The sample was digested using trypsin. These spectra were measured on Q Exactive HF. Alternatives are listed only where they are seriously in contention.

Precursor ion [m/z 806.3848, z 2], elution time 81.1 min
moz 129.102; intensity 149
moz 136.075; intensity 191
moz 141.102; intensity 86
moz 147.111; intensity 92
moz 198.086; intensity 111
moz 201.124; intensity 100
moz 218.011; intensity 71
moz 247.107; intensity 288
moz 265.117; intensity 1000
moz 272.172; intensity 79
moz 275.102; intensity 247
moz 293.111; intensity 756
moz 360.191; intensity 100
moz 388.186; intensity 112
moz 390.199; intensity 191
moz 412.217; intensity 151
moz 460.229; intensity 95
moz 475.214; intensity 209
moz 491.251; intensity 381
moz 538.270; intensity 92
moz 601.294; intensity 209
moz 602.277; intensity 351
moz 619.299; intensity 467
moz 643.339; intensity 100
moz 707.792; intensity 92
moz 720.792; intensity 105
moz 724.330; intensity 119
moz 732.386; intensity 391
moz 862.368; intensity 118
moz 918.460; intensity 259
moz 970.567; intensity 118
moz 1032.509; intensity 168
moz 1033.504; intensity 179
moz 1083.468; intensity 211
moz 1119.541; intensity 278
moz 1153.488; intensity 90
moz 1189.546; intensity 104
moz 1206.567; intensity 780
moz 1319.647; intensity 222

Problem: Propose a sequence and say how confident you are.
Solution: EYISSNWIQTNEK
Match confidence: 99%

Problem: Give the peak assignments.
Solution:
m/z 265.117: a2
m/z 1206.567: y10
m/z 293.111: b2
m/z 619.299: y5
m/z 732.386: y6
m/z 491.251: y4
m/z 602.277: y5-NH3
m/z 1119.541: y9
m/z 918.460: y7
m/z 275.102: b2-H2O
m/z 1319.647: y11
m/z 601.294: y5-H2O
m/z 475.214: b4-H2O
m/z 390.199: y3
m/z 136.075: immonium Y
m/z 1033.504: y8 13C
m/z 1032.509: y8
m/z 129.102: y1-H2O
m/z 862.368: b7-H2O
m/z 388.186: b3-H2O
m/z 1189.546: y10-NH3
m/z 201.124: int(IS)
m/z 147.111: y1

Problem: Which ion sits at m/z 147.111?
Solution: m/z 147.111 corresponds to y1, i.e. the last residue (K), charge 1+.

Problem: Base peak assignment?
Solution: m/z 265.117 = a2; the first 2 residues (EY), charge 1+, minus CO.

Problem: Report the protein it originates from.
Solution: Alpha-1,4 glucan phosphorylase (BATR1942_13275, A0ABM5M046), residues 42 to 54.

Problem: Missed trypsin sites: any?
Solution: No missed cleavages.